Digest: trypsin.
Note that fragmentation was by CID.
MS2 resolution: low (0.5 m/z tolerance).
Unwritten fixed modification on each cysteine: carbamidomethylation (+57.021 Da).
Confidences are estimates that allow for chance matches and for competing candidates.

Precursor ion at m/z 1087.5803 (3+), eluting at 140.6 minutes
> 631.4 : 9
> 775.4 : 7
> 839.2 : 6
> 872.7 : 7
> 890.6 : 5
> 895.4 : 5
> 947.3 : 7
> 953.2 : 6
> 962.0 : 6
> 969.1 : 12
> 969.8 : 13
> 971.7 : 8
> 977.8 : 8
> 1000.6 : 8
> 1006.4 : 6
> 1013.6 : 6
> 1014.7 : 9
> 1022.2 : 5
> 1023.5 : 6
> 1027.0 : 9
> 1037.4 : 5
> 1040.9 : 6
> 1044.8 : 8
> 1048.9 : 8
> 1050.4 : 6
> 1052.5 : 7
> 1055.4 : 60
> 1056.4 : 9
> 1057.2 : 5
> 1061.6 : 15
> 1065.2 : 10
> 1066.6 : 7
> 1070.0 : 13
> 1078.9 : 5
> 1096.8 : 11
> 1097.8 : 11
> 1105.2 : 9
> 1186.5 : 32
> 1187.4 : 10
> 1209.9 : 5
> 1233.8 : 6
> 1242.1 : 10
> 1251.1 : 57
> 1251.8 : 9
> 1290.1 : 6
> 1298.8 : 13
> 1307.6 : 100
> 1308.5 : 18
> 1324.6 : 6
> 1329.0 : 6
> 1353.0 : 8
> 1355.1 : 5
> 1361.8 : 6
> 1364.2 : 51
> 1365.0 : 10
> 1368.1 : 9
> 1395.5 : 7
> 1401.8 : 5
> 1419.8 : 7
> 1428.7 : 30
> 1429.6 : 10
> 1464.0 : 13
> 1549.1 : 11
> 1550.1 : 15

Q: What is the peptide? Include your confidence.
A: {"GYNAEIIEYVGDFIKPINKPVYAAYTALK": "secure, 99%"}

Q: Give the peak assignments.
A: 631.4 [b6-NH3], 839.2 [y15^2], 890.6 [b8], 962.0 [b17^2], 969.1 [y17^2], 1027.0 [y18^2], 1055.4 [y19^2], 1096.8 [y10], 1186.5 [y21^2], 1251.1 [y22^2], 1307.6 [y23^2 or b12-NH3], 1324.6 [b12], 1364.2 [y24^2], 1428.7 [y25^2], 1464.0 [y26^2], 1549.1 [b28-H2O^2 or y14]

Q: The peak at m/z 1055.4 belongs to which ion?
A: The ion y19^2 accounts for m/z 1055.4: the last 19 residues (GDFIKPINKPVYAAYTALK), charge 2+.

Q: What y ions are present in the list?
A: y10, y15, y17, y18, y19, y21, y22, y24, y25 and y26.